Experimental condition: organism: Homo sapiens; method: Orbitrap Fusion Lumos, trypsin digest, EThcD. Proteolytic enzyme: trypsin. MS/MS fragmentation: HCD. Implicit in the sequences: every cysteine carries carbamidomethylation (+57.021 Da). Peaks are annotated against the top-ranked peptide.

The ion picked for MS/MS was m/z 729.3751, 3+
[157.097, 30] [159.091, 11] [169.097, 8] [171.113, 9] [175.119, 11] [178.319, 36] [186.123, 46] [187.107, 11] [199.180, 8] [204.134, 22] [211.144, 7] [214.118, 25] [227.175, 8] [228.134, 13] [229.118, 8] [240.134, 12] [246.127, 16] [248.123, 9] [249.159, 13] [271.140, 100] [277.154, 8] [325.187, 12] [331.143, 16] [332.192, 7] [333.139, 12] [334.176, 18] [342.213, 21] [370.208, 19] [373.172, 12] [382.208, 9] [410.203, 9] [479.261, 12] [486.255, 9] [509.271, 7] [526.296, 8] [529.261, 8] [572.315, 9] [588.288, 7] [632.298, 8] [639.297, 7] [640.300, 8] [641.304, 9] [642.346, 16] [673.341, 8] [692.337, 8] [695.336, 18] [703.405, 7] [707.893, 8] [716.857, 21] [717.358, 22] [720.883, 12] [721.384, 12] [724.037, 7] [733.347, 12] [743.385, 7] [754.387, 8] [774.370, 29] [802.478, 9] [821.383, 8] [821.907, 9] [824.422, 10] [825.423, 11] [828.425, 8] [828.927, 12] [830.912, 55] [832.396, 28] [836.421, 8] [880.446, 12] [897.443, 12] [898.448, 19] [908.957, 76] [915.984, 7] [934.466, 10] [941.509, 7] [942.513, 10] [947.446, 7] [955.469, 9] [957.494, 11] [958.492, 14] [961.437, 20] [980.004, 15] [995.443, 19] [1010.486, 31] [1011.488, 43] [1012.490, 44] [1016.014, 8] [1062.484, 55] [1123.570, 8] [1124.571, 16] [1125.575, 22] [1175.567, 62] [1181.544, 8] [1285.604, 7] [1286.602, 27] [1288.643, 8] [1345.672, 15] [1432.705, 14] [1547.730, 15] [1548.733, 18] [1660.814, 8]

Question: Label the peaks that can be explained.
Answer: 271.14 (b3); 908.96 (y17(2+)); 1175.57 (y10); 1062.48 (y9); 830.91 (y15(2+)); 186.12 (y2-H2O); 157.10 (b2); 774.37 (y14(2+)); 832.40 (y7); 214.12 (internal VN); 717.36 (y13(2+) isotope); 204.13 (y2); 716.86 (y13(2+)); 342.21 (a4); 961.44 (y8); 370.21 (b4); 695.34 (y6); 1548.73 (y14 isotope); 1547.73 (y14); 1345.67 (y12); 1432.71 (y13); 958.49 (y18(2+)); 479.26 (y4); 240.13 (y4(2+)); 373.17 (internal LDSG); 880.45 (y16(2+)); 187.11 (y2-NH3); 821.91 (y15-H2O(2+)); 171.11 (internal GI); 410.20 (b5-NH3); 673.34 (y12(2+)); 199.18 (internal IL-CO); 1288.64 (y11); 229.12 (internal LD); 1660.81 (y15); 227.18 (internal IL); 526.30 (b6); 509.27 (b6-NH3); 588.29 (y10(2+)); 332.19 (y3)

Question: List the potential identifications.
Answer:
- GVNVGVLDSGILTEHSEFQGK: 99%